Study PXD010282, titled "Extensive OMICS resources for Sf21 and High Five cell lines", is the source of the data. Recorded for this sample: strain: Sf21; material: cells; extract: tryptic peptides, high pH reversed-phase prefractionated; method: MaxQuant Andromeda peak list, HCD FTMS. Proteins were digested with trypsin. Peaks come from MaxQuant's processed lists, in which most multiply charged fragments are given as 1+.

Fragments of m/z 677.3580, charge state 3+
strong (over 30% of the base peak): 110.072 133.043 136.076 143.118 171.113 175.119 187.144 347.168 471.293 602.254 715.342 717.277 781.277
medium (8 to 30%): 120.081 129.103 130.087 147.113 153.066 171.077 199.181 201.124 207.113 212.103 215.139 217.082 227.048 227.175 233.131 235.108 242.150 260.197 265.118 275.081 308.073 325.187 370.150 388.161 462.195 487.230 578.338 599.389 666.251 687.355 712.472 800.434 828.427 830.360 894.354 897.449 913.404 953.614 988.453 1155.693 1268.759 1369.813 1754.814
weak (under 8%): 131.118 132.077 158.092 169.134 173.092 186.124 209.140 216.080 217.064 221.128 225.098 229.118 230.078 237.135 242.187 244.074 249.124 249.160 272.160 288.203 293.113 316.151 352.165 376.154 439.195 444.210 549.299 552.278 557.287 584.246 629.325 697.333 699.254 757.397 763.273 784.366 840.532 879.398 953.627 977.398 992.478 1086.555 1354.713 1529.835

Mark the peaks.
147.113 = y1, 260.197 = y2, 471.293 = y4, 599.389 = y5, 712.472 = y6, 840.532 = y7, 953.614 = y8, 578.338 = y10^2, 1268.759 = y11, 1369.813 = y12, 1529.835 = y13, 171.113 = b2, 272.160 = b3, 129.103 = y1-H2O, 130.087 = y1-NH3, 242.187 = y2-H2O, 143.118 = a2, 316.151 = int LSD, 325.187 = int PNL, 444.210 = int SDLQ, 133.043 = Imm-C(cam)

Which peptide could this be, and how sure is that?
VATDNC(cam)TLSDLQLKPNLK
How sure: 99%

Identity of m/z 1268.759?
Ion y11 is the peak at m/z 1268.759: the last 11 residues (LSDLQLKPNLK), charge 1+.